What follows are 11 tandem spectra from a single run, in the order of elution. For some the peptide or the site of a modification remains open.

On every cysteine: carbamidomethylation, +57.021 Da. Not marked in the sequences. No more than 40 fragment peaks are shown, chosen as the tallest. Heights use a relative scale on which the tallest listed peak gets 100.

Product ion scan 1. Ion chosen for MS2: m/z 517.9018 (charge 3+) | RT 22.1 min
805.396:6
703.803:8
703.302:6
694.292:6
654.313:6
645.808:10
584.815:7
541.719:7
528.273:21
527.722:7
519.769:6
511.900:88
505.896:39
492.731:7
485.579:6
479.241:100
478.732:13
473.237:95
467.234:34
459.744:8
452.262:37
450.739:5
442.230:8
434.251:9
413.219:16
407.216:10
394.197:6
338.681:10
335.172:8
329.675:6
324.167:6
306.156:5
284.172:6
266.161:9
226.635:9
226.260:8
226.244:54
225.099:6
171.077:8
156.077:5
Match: ES(+79.97)SLHLESHPAHK, toss-up, 55% or ESS(+79.97)LHLESHPAHK, toss-up, 40%
Positional isomers that this scan does not fully resolve.
Labelled peaks for the leading candidate:
- 226.635: y4 2+
- 266.161: y2-H2O
- 284.172: y2
- 306.156: int(HPA)
- 329.675: y6-H2O 2+
- 338.681: y6 2+
- 394.197: y7-H2O 2+
- 434.251: y4-H2O
- 450.739: y8-H2O 2+
- 452.262: y4
- 459.744: y8 2+
- 511.900: precursor-H2O 3+
- 528.273: y9 2+
- 541.719: b9-H2O 2+
- 584.815: y10 2+
- 654.313: b12-H3PO4 2+
- 694.292: b12-H2O 2+
- 703.302: b12 2+
- 703.803: b12 2+ 13C
- 805.396: y7

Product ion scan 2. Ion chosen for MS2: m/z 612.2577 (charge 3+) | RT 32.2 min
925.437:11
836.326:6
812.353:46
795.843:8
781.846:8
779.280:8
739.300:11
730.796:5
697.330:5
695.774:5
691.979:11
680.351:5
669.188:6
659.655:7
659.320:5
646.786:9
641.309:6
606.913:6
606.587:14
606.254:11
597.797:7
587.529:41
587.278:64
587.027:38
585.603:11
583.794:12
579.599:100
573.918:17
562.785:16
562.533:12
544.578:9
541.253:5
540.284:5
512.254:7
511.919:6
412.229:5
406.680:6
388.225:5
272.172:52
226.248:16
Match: DRDS(+79.97)DEFDRGQSSLK, very likely, 90%
Bonds covered: 4 of 14
Labelled peaks:
- 388.225: y7 2+
- 573.918: y14 3+
- 579.599: precursor-H3PO4 3+
- 583.794: y10 2+
- 606.254: precursor-H2O 3+
- 606.587: precursor-NH3 3+
- 641.309: y11 2+
- 669.188: b5
- 695.774: b12-H3PO4 2+
- 739.300: b13-H3PO4 2+
- 779.280: b13-H2O 2+
- 795.843: b14-H3PO4 2+
- 836.326: b14-NH3 2+

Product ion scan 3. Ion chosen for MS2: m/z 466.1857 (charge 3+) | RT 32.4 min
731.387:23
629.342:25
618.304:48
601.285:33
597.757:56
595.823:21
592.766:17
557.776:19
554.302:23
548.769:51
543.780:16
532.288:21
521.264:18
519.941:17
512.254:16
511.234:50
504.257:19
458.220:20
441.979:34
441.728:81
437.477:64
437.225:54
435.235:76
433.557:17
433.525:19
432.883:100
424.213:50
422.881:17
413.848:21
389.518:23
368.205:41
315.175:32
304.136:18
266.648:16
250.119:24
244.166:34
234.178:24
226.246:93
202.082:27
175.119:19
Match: NYS(+79.97)RS(+79.97)PPPYR, very likely, 95%
Bonds covered: 4 of 9
Labelled peaks:
- 175.119: y1
- 250.119: a2
- 266.648: y4 2+
- 315.175: y5 2+
- 433.525: precursor-H3PO4 3+
- 435.235: y3
- 511.234: y8-H3PO4 2+
- 532.288: y4
- 592.766: y9-H3PO4 2+
- 629.342: y5

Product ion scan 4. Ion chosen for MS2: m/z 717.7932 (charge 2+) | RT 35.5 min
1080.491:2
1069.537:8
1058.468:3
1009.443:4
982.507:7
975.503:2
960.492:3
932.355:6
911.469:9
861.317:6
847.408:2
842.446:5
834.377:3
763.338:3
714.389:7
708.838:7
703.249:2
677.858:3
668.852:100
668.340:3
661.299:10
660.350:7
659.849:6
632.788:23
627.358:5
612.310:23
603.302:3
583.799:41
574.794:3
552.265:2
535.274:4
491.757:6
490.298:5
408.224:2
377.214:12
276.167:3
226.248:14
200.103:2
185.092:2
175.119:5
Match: MSGNLASAGSNS(+79.97)MK, toss-up, 60% or MSGNLASAGS(+79.97)NSMK, long shot, 30%
Positional isomers that this scan does not fully resolve.
Labelled peaks for the leading candidate:
- 661.299: b7
- 703.249: y6
- 763.338: y8-H3PO4
- 834.377: y9-H3PO4
- 861.317: y8
- 932.355: y9

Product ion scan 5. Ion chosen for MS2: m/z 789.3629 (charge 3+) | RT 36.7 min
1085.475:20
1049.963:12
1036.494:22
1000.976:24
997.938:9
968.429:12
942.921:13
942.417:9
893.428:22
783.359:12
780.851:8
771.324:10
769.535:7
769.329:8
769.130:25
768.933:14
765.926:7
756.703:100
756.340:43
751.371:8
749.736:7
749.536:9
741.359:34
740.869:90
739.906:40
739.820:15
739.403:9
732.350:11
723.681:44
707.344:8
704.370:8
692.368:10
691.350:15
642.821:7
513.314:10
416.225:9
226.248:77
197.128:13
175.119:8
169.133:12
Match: VPASQGSEVESS(+79.97)VGGGSAQRPGSR, long shot, 30% or VPASQGSEVES(+79.97)SVGGGSAQRPGSR, long shot, 30% or VPASQGSEVESSVGGGS(+79.97)AQRPGSR, long shot, 25%
Positional isomers that this scan does not fully resolve.
Labelled peaks for the leading candidate:
- 169.133: a2
- 175.119: y1
- 197.128: b2
- 416.225: y4
- 642.821: y14-H3PO4 2+
- 707.344: y15-H3PO4 2+
- 756.340: y23 3+
- 756.703: precursor-H3PO4 3+
- 783.359: precursor-H2O 3+
- 893.428: y19-H3PO4 2+
- 942.417: y19 2+
- 942.921: y19 2+ 13C
- 997.938: y20-NH3 2+
- 1000.976: y21-H3PO4 2+
- 1036.494: y22-H3PO4 2+
- 1049.963: y21 2+
- 1085.475: y22 2+

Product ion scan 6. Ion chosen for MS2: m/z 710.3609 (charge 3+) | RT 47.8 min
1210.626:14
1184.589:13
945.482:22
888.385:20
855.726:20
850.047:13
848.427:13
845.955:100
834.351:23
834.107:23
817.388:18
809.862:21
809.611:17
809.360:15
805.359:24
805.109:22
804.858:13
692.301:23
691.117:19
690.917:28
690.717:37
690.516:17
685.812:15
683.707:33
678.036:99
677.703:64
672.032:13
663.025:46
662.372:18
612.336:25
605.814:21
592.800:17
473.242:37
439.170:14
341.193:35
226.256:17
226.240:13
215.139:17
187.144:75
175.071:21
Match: RTT(+79.97)PNRLPPAPPPTGSAYR, toss-up, 55% or none of these, toss-up, 45%
Labelled peaks:
- 341.193: b3-H3PO4
- 439.170: b3
- 473.242: y9 2+
- 592.800: b10 2+
- 605.814: y12 2+
- 677.703: precursor-H3PO4 3+
- 678.036: precursor-H3PO4 3+ 13C
- 845.955: y16 2+
- 848.427: y8
- 945.482: y9
- 1184.589: b10
- 1210.626: y12

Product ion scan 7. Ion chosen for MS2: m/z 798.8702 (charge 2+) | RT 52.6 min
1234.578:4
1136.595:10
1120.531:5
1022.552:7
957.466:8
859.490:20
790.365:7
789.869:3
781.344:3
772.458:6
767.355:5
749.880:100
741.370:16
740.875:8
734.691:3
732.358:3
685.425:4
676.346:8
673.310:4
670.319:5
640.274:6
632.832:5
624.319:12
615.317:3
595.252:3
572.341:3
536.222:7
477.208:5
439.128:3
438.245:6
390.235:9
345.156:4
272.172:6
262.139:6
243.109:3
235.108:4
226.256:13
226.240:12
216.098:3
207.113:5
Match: FSQNYSSLS(+79.97)IKDK, near certain, 98%
Bonds covered: 7 of 12
Labelled peaks:
- 207.113: a2
- 216.098: int(SQ)
- 235.108: b2
- 243.109: int(QN)
- 262.139: y2
- 345.156: b3-H2O
- 390.235: y3
- 477.208: b4
- 572.341: y5-H3PO4
- 632.832: y11-H3PO4 2+
- 640.274: b5
- 670.319: y5
- 673.310: y11-NH3 2+
- 676.346: y12-H3PO4 2+
- 685.425: y6-H3PO4
- 749.880: precursor-H3PO4 2+
- 772.458: y7-H3PO4
- 789.869: precursor-H2O 2+
- 859.490: y8-H3PO4
- 957.466: y8
- 1022.552: y9-H3PO4
- 1120.531: y9
- 1136.595: y10-H3PO4
- 1234.578: y10

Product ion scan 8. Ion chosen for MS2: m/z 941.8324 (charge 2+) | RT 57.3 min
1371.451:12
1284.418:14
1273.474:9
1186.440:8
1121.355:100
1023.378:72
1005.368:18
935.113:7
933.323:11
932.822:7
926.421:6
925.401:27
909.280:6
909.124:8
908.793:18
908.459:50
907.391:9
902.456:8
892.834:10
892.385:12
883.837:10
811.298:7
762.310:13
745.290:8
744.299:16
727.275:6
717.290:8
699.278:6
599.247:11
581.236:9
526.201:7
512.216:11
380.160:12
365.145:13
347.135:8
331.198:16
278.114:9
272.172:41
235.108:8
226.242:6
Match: FSYNSYPDS(+79.97)TDSS(+79.97)PR, likely, 70% or FSYNSYPDST(+79.97)DSS(+79.97)PR, long shot, 20%
Positional isomers that this scan does not fully resolve.
Labelled peaks for the leading candidate:
- 235.108: b2
- 272.172: y2
- 278.114: int(YN)
- 347.135: int(SYN-H2O)
- 365.145: int(SYN)
- 380.160: b3-H2O
- 512.216: b4
- 526.201: y4
- 581.236: b5-H2O
- 599.247: b5
- 744.299: b6-H2O
- 745.290: b6-NH3
- 762.310: b6
- 811.298: y7-H3PO4
- 909.280: y7
- 932.822: precursor-H2O 2+
- 933.323: precursor-NH3 2+
- 1023.378: y9-H3PO4
- 1121.355: y9
- 1186.440: y10-H3PO4
- 1273.474: y11-H3PO4
- 1284.418: y10
- 1371.451: y11

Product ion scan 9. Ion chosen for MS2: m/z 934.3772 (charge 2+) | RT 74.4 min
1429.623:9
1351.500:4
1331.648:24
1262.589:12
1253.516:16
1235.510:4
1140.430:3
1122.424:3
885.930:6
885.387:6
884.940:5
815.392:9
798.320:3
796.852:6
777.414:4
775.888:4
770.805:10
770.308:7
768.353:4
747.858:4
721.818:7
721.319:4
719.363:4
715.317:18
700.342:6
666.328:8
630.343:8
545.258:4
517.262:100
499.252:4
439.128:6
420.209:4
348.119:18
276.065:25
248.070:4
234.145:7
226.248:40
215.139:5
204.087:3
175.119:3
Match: DCYPS(+79.97)TEGTFIPGESK, long shot, 35% or DCYPST(+79.97)EGTFIPGESK, long shot, 35% or DCYPSTEGT(+79.97)FIPGESK, long shot, 20%
Positional isomers that this scan does not fully resolve.
Labelled peaks for the leading candidate:
- 234.145: y2
- 248.070: a2
- 276.065: b2
- 420.209: y4
- 439.128: b3
- 499.252: y5-H2O
- 517.262: y5
- 630.343: y6
- 666.328: y13-H3PO4 2+
- 715.317: y13 2+
- 747.858: y14-H3PO4 2+
- 777.414: y7
- 796.852: y14 2+
- 885.387: precursor-H3PO4 2+
- 1140.430: b10-H3PO4
- 1253.516: b11-H3PO4
- 1331.648: y13-H3PO4
- 1351.500: b11
- 1429.623: y13

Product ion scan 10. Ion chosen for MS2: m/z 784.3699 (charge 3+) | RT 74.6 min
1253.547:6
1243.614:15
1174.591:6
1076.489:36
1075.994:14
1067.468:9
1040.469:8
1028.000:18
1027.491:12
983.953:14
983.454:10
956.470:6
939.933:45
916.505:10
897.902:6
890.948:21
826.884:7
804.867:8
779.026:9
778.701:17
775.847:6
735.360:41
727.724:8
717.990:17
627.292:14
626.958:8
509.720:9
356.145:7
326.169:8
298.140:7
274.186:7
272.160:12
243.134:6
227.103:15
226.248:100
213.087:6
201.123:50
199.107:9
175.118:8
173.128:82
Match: TVANSPEALQSPHSSES(+79.97)AFALK, long shot, 30% or TVANSPEALQSPHSS(+79.97)ESAFALK, long shot, 30% or TVANSPEALQSPHS(+79.97)SESAFALK, long shot, 20% or none of these, long shot, 20%
Positional isomers that this scan does not fully resolve.
Labelled peaks for the leading candidate:
- 173.128: a2
- 199.107: int(PE-CO)
- 201.123: b2
- 227.103: int(PE)
- 272.160: b3
- 298.140: int(PEA)
- 778.701: precursor-NH3 3+
- 826.884: y15 2+
- 890.948: y17-H3PO4 2+
- 939.933: y17 2+
- 983.454: y18 2+
- 983.953: y18 2+ 13C
- 1040.469: y19 2+
- 1067.468: y20-NH3 2+
- 1075.994: y20 2+
- 1253.547: y11

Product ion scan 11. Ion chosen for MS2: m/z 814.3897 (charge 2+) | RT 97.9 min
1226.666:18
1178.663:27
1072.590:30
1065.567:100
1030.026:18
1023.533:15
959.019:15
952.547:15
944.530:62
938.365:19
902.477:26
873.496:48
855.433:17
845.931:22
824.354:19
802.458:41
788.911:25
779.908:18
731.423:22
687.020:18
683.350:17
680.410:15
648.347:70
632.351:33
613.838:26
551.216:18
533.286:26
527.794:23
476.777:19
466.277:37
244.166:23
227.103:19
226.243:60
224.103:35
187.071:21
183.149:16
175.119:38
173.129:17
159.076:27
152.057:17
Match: FSS(+79.97)PGQAAAVSALWR, near certain, 98%
Bonds covered: 8 of 14
Labelled peaks:
- 175.119: y1
- 527.794: y10-H2O 2+
- 613.838: y12 2+
- 632.351: y5
- 648.347: y13-H3PO4 2+
- 731.423: y6
- 802.458: y7
- 873.496: y8
- 944.530: y9
- 1072.590: y10
- 1226.666: y12

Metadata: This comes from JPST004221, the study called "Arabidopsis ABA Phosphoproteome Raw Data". Material from Arabidopsis thaliana was analysed. Sample details: strain: Col-0; genotype: wild type; material: root; treatment: abscisic acid (ABA); dose: 50 µM; time: 0 min; extract: phosphopeptide enrichment (HAMMOC). The peptides come from proteins digested with trypsin. Acquisition details: instrument Q Exactive, fragmentation HCD.